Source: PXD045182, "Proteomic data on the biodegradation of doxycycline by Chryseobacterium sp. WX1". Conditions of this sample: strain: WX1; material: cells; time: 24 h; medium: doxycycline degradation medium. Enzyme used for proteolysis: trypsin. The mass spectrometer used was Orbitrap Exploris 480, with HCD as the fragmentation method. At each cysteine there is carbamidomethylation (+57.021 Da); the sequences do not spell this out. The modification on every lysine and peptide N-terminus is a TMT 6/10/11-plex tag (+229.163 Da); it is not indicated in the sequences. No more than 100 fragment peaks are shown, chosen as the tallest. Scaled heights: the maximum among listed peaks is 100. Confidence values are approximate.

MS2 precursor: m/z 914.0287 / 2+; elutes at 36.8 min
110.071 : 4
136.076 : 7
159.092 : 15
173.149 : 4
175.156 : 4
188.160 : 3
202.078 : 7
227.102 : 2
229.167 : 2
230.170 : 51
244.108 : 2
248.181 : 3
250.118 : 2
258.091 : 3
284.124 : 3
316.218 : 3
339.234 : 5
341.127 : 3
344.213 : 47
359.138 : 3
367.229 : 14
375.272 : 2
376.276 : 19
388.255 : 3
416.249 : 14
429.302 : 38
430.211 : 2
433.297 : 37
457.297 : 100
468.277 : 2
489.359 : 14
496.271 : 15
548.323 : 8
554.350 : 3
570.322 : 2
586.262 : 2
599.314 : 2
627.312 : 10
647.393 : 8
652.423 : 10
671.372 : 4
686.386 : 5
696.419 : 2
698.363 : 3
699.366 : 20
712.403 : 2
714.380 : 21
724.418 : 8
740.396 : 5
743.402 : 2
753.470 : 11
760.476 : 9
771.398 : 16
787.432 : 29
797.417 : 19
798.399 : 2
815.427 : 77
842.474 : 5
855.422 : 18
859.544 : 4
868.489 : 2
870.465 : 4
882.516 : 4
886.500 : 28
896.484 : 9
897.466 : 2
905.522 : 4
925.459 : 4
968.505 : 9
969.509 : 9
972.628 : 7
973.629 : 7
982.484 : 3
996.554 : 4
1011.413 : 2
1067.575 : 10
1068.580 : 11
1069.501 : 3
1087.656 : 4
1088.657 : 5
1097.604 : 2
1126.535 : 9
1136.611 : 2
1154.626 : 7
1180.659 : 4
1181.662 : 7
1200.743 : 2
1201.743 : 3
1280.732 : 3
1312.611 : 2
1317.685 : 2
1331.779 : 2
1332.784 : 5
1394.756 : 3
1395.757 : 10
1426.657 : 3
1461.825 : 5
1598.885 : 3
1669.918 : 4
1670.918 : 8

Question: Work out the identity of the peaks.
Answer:
ion	m/z
y1	376.276
y2	433.297
y3	548.323
y4	647.393
y5	760.476
y6	859.544
y7	972.628
y8	1087.656
y9	1200.743
y10	1331.779
b1	367.229
b2	496.271
b3	627.312
b4	740.396
b5	855.422
b6	968.505
b7	1067.575
b8	1180.659
b10	1394.756
a1	339.234
a2	468.277
a3	599.314
a4	712.403
immonium H	110.071
intact tag	230.170
b6 iso1	969.509
y7 iso1	973.629
b7 iso1	1068.580
y8 iso1	1088.657

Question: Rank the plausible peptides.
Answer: HEMLDLVIVDGK, probability 0.99